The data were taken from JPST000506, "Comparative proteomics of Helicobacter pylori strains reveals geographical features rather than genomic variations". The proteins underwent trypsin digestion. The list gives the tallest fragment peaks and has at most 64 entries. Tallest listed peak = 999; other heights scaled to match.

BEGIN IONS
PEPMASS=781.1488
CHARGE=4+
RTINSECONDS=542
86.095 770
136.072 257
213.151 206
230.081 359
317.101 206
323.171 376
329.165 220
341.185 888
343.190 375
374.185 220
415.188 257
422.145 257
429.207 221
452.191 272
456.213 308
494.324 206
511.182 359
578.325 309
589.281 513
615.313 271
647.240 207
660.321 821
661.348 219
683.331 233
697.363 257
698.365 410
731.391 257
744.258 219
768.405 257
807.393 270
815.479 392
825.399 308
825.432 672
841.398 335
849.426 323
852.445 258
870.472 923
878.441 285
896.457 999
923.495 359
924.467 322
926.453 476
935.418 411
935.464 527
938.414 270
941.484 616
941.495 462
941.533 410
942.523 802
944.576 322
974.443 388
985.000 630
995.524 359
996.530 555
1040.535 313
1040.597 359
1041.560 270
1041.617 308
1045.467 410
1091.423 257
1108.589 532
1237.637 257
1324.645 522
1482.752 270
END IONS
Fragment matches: 341.185 y2, 456.213 y3, 697.363 y5, 768.405 y6, 825.432 y7, 896.457 y8, 995.524 y9, 1108.589 y10, 1237.637 y11, 1324.645 y12, 698.365 y13^2, 1482.752 y14, 849.426 y17^2, 942.523 b9, 1041.560 b10, 807.393 y7-H2O, 878.441 y8-H2O, 926.453 y19-NH3^2, 415.188 b4-H2O, 924.467 b9-H2O, 86.095 imm(L/I)
Top candidate: APYTDLPIAVLVNGGSASASEIVAGALQDH[Carbamidomethyl]K
Certainty: 70%
Other candidates: none found